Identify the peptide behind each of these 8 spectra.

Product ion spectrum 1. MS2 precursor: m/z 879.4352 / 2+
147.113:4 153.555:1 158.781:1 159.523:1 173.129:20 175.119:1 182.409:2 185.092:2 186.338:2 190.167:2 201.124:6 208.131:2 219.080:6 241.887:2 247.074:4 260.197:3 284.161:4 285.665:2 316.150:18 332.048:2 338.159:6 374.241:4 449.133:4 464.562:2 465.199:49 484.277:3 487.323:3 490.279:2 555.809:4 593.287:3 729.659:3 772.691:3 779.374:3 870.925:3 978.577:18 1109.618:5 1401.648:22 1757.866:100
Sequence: TVDMSDMGPSHIINIK
Estimated probability: 0.99
Marked peaks: 147.113 = y1; 173.129 = a2; 201.124 = b2; 260.197 = y2; 316.150 = b3; 374.241 = y3; 449.133 = DMSD internal; 487.323 = y4; 779.374 = y14^2; 870.925 = precursor-NH3^2; 978.577 = y9; 1109.618 = y10; 1757.866 = precursor

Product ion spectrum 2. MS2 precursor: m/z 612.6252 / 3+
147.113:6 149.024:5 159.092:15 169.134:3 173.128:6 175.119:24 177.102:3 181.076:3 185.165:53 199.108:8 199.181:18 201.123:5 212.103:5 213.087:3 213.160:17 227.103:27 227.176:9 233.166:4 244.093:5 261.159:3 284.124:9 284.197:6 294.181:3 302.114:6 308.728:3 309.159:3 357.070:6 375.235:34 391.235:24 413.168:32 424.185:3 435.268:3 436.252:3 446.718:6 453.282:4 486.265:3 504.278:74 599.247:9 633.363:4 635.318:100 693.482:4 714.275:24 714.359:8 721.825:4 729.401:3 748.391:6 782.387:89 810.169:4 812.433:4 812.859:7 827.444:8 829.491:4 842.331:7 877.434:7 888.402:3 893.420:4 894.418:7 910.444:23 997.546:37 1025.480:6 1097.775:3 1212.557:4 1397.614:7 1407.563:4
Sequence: IVPEGEWDQFMESLR
Estimated probability: 0.99
Marked peaks: 159.092 = imm(W); 173.128 = SL-CO internal; 175.119 = y1; 185.165 = a2; 199.108 = PE-CO internal; 201.123 = SL internal; 213.160 = b2; 227.103 = PE internal; 244.093 = DQ internal; 284.124 = PEG internal; 302.114 = WD internal; 309.159 = y5-H2O^2; 375.235 = y3; 413.168 = PEGE internal; 446.718 = y7-H2O^2; 486.265 = y4-H2O; 504.278 = y4; 599.247 = PEGEW internal; 635.318 = y5; 714.275 = PEGEWD internal; 782.387 = y6; 893.420 = y7-NH3; 910.444 = y7; 1025.480 = y8; 1397.614 = y11

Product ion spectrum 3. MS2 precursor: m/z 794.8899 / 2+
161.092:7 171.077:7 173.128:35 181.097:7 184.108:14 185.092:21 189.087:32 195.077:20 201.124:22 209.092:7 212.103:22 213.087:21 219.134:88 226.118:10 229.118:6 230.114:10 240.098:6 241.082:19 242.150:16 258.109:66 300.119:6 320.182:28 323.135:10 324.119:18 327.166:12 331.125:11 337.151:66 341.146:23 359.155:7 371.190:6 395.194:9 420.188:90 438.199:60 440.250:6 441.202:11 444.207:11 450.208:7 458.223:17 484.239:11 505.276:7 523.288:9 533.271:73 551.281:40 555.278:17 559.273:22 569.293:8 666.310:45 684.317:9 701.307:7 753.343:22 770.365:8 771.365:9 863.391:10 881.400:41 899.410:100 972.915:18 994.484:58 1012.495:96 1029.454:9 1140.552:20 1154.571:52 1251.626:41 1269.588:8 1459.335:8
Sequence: EPQTLDSQIQETSI
Estimated probability: 0.95
Marked peaks: 161.092 = TS-CO internal; 171.077 = TS-H2O internal; 189.087 = TS internal; 201.124 = y2-H2O; 209.092 = b2-H2O; 212.103 = QT-H2O internal; 219.134 = y2; 226.118 = PQ internal; 229.118 = LD internal; 230.114 = QT internal; 240.098 = QE-H2O internal; 242.150 = QI internal; 258.109 = QE internal; 320.182 = y3; 327.166 = a3; 331.125 = DSQ internal; 337.151 = b3-H2O; 341.146 = QET-H2O internal; 359.155 = QET internal; 371.190 = IQE internal; 438.199 = b4-H2O; 440.250 = PQTL internal; 444.207 = LDSQ internal; 458.223 = QTLD internal; 551.281 = b5-H2O; 555.278 = PQTLD internal; 559.273 = y5-H2O; 569.293 = b5; 666.310 = b6-H2O; 684.317 = b6; 753.343 = b7-H2O; 881.400 = b8-H2O; 899.410 = b8; 994.484 = b9-H2O; 1012.495 = b9; 1140.552 = b10; 1269.588 = b11

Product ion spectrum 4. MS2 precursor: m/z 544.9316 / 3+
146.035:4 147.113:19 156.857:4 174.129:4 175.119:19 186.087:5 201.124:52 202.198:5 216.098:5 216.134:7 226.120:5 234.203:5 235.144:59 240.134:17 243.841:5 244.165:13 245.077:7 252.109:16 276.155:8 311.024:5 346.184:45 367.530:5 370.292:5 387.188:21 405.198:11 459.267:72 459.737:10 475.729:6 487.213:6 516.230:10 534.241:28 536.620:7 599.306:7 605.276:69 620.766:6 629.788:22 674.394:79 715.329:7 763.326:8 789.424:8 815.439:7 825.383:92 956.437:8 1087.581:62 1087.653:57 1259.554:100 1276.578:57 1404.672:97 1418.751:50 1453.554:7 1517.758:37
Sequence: DLKQDDEDSKINGR
Estimated probability: 0.99
Marked peaks: 175.119 = y1; 201.124 = a2; 216.134 = SK internal; 245.077 = DE internal; 346.184 = y3; 459.267 = y4; 459.737 = y8^2; 487.213 = KQDD internal; 629.788 = y11-H2O^2; 674.394 = y6; 715.329 = b6; 789.424 = y7; 1259.554 = y11-NH3; 1276.578 = y11; 1404.672 = y12; 1517.758 = y13

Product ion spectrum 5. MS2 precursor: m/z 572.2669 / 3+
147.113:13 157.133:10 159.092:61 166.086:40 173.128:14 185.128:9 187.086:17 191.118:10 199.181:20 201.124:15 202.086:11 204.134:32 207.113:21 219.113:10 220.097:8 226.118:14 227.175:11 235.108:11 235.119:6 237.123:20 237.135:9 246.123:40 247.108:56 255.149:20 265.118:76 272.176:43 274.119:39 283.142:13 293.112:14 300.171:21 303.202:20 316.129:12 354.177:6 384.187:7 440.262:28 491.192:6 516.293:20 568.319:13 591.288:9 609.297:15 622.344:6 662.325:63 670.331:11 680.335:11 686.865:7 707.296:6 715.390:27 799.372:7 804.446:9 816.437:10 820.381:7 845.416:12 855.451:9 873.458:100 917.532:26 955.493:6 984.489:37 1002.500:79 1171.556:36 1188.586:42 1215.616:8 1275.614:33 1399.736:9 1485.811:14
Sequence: EYFSWEGTFQHVGK
Estimated probability: 0.99
Marked peaks: 147.113 = y1; 159.092 = imm(W); 204.134 = y2; 207.113 = FS-CO internal; 235.108 = FS internal; 237.135 = HV internal; 246.123 = SW-CO internal; 265.118 = a2; 274.119 = SW internal; 293.112 = b2; 303.202 = y3; 316.129 = WE internal; 440.262 = y4; 568.319 = y5; 715.390 = y6; 816.437 = y7; 855.451 = y8-H2O; 873.458 = y8; 984.489 = y9-H2O; 1002.500 = y9; 1171.556 = y10-NH3; 1188.586 = y10; 1275.614 = y11

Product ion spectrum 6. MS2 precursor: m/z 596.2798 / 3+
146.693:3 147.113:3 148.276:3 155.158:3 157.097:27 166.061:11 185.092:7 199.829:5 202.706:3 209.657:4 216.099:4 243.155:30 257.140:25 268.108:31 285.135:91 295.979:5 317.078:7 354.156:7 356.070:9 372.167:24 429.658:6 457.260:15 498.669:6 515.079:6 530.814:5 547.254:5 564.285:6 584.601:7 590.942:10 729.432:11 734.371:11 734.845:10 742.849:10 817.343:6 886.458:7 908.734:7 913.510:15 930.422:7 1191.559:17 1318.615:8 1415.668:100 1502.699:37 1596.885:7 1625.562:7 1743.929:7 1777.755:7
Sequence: FHSPPDKDEAEATSQK
Estimated probability: 0.90
Marked peaks: 147.113 = y1; 157.097 = SP-CO internal; 185.092 = SP internal; 216.099 = SQ internal; 257.140 = a2; 285.135 = b2; 354.156 = b3-H2O; 372.167 = b3; 547.254 = y15^3; 734.371 = y7; 742.849 = y14-H2O^2; 1318.615 = y12; 1415.668 = y13; 1502.699 = y14

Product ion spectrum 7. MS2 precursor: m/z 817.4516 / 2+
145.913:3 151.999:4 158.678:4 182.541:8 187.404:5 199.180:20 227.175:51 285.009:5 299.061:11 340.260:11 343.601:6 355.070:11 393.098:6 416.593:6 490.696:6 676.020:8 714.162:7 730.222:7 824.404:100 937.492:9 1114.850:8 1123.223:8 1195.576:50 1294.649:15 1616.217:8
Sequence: IILVEELPNQFYR
Estimated probability: 0.90
Marked peaks: 199.180 = a2; 227.175 = b2; 340.260 = b3; 824.404 = y6; 937.492 = y7; 1195.576 = y9; 1294.649 = y10

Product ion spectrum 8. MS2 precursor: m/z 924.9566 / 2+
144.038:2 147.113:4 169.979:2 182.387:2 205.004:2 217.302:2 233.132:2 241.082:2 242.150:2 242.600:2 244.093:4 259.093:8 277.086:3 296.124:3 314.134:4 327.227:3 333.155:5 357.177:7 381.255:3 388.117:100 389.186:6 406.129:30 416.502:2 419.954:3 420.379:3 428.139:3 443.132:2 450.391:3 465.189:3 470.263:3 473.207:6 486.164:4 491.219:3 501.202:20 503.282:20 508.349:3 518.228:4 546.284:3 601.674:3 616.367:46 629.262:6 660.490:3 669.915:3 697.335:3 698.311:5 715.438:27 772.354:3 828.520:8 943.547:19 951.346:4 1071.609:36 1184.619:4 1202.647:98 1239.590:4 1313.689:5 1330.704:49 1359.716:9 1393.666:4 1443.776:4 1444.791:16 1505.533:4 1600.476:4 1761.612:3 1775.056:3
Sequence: EEM[Oxidation]LQMQDIVLNEIK
Estimated probability: 0.99
Marked peaks: 147.113 = y1; 241.082 = b2-H2O; 242.150 = LQ internal; 244.093 = QD internal; 259.093 = b2; 277.086 = EM[Oxidation] internal; 357.177 = QDI internal; 388.117 = b3-H2O; 389.186 = M[Oxidation]LQ internal; 406.129 = b3; 470.263 = LNEI internal; 501.202 = b4-H2O; 503.282 = y4; 518.228 = EM[Oxidation]LQ internal; 616.367 = y5; 629.262 = b5-H2O; 715.438 = y6; 828.520 = y7; 943.547 = y8; 1071.609 = y9; 1202.647 = y10; 1313.689 = y11-NH3; 1330.704 = y11

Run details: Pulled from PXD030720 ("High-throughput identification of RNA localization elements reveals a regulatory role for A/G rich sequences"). The biological source of the sample is Mus musculus. The protease here was trypsin. The mass spectrometer used for acquisition was Q Exactive HF. Note that fragments of known charge are reported as if singly charged.